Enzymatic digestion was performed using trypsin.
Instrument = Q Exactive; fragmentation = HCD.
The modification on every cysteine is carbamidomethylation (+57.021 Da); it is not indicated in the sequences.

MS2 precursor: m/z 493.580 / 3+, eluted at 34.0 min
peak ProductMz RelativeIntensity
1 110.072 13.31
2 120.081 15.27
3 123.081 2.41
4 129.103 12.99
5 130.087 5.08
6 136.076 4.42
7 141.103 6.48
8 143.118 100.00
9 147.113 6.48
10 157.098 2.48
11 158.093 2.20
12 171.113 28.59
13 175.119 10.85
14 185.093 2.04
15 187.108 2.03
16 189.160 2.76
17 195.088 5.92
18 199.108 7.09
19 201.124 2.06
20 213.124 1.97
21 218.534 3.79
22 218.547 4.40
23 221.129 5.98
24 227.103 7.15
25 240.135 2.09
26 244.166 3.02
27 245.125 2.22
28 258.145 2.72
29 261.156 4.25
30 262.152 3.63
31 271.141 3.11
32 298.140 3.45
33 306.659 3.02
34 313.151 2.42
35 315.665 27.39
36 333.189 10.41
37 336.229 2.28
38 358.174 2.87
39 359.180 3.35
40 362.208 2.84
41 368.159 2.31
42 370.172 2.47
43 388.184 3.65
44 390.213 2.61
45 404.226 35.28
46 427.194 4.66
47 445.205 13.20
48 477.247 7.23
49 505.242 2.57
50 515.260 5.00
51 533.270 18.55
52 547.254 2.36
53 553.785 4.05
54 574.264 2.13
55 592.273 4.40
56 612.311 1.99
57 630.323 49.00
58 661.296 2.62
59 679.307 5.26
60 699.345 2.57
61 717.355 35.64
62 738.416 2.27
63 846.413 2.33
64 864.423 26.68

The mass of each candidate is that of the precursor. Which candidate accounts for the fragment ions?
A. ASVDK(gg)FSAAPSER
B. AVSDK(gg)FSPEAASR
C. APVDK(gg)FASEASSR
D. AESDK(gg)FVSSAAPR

B (AVSDK(gg)FSPEAASR).

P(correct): 99%
Interpreted peaks: 175.119 [y1+] | 262.152 [y2+] | 333.189 [y3+] | 404.226 [y4+] | 533.270 [y5+] | 630.323 [y6+] | 315.665 [y6++] | 717.355 [y7+] | 359.180 [y7++] | 864.423 [y8+] | 553.785 [y9++] | 171.113 [b2+] | 258.145 [b3+] | 158.093 [y1-NH3+] | 245.125 [y2-NH3+] | 515.260 [y5-H2O+] | 612.311 [y6-H2O+] | 306.659 [y6-H2O++] | 699.345 [y7-H2O+] | 846.413 [y8-H2O+] | 240.135 [b3-H2O+] | 143.118 [a2+] | 157.098 [SP-CO internal] | 185.093 [SP internal] | 187.108 [VS internal] | 199.108 [PE-CO internal] | 227.103 [PE internal] | 298.140 [PEA internal] | 358.174 [DK(gg) internal] | 390.213 [K(gg)F internal] | 427.194 [SDK(gg)-H2O internal] | 445.205 [SDK(gg) internal] | 477.247 [K(gg)FS internal] | 505.242 [DK(gg)F internal] | 592.273 [SDK(gg)F internal] | 120.081 [immonium F]